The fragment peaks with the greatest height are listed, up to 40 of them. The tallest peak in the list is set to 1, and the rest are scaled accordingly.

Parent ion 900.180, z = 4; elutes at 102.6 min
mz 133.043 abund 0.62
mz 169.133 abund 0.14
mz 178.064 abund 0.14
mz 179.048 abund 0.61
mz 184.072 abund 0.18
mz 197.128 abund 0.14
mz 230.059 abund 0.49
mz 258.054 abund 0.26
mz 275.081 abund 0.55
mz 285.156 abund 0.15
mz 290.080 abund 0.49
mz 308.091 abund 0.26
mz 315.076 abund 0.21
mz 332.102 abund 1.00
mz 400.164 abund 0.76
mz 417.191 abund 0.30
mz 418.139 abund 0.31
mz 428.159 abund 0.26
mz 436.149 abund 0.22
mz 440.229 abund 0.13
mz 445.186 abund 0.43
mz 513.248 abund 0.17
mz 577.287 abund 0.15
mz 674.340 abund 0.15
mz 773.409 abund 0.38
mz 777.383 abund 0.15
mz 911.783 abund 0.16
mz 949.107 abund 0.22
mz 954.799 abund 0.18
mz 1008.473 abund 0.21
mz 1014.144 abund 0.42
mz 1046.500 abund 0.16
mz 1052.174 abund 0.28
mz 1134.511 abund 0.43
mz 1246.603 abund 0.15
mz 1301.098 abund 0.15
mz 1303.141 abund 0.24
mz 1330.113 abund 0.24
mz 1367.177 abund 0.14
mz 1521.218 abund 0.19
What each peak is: 133.043 a1; 169.133 internal PV-28; 179.048 y1; 197.128 internal PV; 258.054 b2-17; 275.081 b2; 285.156 internal NGL; 290.080 y2-18; 308.091 y2; 315.076 b3-17; 332.102 b3; 417.191 a4; 418.139 y3-18; 428.159 b4-17; 436.149 y3; 440.229 internal PVWG; 445.186 b4; 674.340 internal PVWGPH; 1014.144 y26(3+); 1134.511 y19(2+); 1301.098 y22(2+)
Proposed peptide: C[Carbamidomethyl]NGLLPVWGPHVPESAFATC[Carbamidomethyl]LARHNTYLQEC[Carbamidomethyl]
Chance of being right: 90%
Modified residues: carbamidomethylation on C1, carbamidomethylation on C20 and carbamidomethylation on C31
Elemental formula: C158H237N45O46S3
Monoisotopic mass: 3596.6751 Da
Intensity explained: 61%
Backbone bonds with an ion: 9 of 30
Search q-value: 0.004
Measured neutral mass: 3596.691 Da

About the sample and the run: Digestion of the proteins employed trypsin. Instrument and fragmentation method: Orbitrap Exploris 480, HCD.